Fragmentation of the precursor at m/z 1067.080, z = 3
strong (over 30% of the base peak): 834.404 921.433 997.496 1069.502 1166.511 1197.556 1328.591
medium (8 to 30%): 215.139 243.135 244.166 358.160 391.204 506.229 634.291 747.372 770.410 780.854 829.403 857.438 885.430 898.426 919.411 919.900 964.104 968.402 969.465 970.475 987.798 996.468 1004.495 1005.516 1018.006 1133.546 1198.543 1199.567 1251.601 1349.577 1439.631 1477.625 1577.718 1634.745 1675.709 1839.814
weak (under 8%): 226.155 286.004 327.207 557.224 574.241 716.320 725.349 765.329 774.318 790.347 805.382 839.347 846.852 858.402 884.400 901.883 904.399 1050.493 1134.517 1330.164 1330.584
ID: LEDSEVRS(+79.97)VAS(+79.97)NQS(+79.97)EMEFSSLQDM(+15.99)PK - 95%
Modified residues: phosphorylation on S8, phosphorylation on S11, phosphorylation on S14 and oxidation on M24
Formula: C121H198N33O58P3S2
Calculated monoisotopic mass: 3198.2213 Da
Intensity explained: 58%
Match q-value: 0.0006
Species: Homo sapiens
Precursor neutral mass: 3198.218 Da
Order not fixed by the main ion series: L1-E2, S4-E5, V6-R7, S8-A10, S11-E15, E17-F18, P25-K26
Fragment assignments:
244.17,y(2)
391.20,y(3)
506.23,y(4)
634.29,y(5)
747.37,y(6)
834.40,y(7)
921.43,y(8)
1197.56,y(10)
1328.59,y(11)
243.14,b(2)
358.16,b(3)
574.24,b(5)
829.40,b(7)
1166.51,b(10)
226.16,y(2)-H2O
770.41,y(7)-CH4SO
857.44,y(8)-CH4SO
904.40,y(8)-NH3
1050.49,y(9)-H2O
1133.55,y(10)-CH4SO
1439.63,y(12)-H2O
898.43,b(8)-H3PO4
997.50,b(9)-H3PO4
1349.58,b(12)-H3PO4
1477.63,b(13)-H3PO4
215.14,a(2)

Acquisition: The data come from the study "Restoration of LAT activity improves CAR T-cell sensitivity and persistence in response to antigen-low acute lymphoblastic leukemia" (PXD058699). The specimen is from Homo sapiens. The peptides result from digestion with trypsin. Measured on Q Exactive HF-X. Fragment peaks have been charge-reduced to 1+ wherever their charge could be determined.